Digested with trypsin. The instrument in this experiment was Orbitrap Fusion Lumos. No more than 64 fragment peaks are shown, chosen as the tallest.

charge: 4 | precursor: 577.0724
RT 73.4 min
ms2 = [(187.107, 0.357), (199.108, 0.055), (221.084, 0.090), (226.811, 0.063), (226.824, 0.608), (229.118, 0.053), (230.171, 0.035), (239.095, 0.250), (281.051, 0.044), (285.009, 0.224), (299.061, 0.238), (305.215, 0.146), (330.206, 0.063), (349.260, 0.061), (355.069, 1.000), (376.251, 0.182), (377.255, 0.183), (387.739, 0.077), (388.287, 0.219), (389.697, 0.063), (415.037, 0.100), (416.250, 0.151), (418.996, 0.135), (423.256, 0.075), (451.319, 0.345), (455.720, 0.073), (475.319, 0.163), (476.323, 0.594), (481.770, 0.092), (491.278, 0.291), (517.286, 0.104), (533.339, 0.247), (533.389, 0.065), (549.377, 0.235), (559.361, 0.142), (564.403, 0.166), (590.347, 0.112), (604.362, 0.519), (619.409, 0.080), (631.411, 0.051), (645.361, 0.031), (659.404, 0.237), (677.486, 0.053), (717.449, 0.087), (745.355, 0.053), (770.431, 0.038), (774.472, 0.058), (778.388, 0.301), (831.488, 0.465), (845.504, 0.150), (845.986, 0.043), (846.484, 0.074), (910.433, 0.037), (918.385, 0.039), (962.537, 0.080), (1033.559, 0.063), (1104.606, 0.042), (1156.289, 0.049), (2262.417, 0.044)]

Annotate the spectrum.
187.107,y2
619.409,y3
845.504,y5
423.256,y5++
491.278,b2
604.362,b3
717.449,b4
774.472,b5
831.488,b6
962.537,b7
1033.559,b8
1104.606,b9
659.404,internal PEK[TMTpro]
305.215,cleaved tag

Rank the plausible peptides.
[TMTpro]-GEILGGMAAVEQPEK[TMTpro]PA
P(correct): 0.99
Next best: none close

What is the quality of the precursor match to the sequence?
The deviation from the calculated m/z of 577.0734 is -1.7 ppm.

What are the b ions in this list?
b2, b3, b4, b5, b6, b7, b8 and b9.

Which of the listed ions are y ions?
y2, y3 and y5.